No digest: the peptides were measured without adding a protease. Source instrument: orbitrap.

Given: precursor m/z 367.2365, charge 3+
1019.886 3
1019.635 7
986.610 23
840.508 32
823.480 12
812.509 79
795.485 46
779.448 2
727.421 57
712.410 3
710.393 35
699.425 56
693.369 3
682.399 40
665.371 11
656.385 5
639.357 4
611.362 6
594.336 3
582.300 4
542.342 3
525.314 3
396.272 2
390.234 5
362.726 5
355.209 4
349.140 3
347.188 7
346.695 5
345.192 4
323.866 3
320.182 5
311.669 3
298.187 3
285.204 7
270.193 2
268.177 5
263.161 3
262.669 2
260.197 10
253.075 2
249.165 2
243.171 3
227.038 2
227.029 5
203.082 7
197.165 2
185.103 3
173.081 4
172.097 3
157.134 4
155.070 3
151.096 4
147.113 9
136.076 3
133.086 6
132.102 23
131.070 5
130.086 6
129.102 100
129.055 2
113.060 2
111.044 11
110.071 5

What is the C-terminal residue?
L/I, that is, leucine or isoleucine.

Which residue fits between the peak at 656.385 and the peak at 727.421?
The gap is 71.036, which matches alanine (A), residue mass 71.037.

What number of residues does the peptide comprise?
9 amino acid residues.

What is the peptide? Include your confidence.
KRKENAIKL [0.99]

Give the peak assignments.
132.102,y1
243.171,y2-NH3
260.197,y2
262.669,b4-H2O++
263.161,b4-NH3++
268.177,b2-NH3
285.204,b2
320.182,b5-NH3++
355.209,b6-H2O++
396.272,b3-NH3
525.314,b4-NH3
542.342,b4
639.357,b5-NH3
656.385,b5
699.425,a6
710.393,b6-NH3
727.421,b6
812.509,a7
823.480,b7-NH3
840.508,b7

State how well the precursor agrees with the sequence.
Theory gives m/z 367.2364; the error is then +0.3 ppm.

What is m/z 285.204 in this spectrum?
The ion b2 accounts for m/z 285.204: the first 2 residues (KR), charge 1+.

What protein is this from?
Replication factor C subunit 1 (RFC1, P35251), residues 339 to 347.